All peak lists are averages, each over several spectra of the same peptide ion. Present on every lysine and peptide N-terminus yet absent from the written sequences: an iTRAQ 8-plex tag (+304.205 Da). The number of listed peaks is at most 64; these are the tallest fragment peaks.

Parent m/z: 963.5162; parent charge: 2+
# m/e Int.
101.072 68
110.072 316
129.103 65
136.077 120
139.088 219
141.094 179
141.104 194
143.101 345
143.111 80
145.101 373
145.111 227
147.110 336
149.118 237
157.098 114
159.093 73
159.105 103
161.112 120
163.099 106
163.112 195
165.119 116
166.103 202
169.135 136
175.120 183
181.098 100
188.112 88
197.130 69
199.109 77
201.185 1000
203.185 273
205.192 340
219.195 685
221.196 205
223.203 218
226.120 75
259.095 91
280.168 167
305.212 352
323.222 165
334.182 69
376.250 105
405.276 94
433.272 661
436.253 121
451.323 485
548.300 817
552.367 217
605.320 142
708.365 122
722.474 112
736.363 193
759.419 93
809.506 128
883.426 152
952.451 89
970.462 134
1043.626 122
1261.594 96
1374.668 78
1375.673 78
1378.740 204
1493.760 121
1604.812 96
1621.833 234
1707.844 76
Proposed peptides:
1) QN(+0.98)GMFSFSGLTK, 0.99
Modified residues: deamidation on N2
Molecular formula: C72[13C]14H136N20[15N]2O25S
Calculated monoisotopic mass: 1925.0178 Da
Intensity explained: 34%
Organism: Escherichia coli
Residues whose order the peaks leave open: none
Peak identities: 101.072 = Q immonium | 305.212 = whole tag | 405.276 = a1 | 433.272 = b1 | 451.323 = y1 | 548.300 = b2 | 552.367 = y2 | 605.320 = b3 | 708.365 = a4 | 722.474 = y4 | 736.363 = b4 | 809.506 = y5 | 883.426 = b5 | 952.451 = b6-H2O | 970.462 = b6 | 1261.594 = b9 | 1374.668 = b10 | 1375.673 = b10 isotope | 1378.740 = y10 | 1493.760 = y11

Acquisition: Derived from Escherichia coli. For these spectra the fragmentation method was HCD.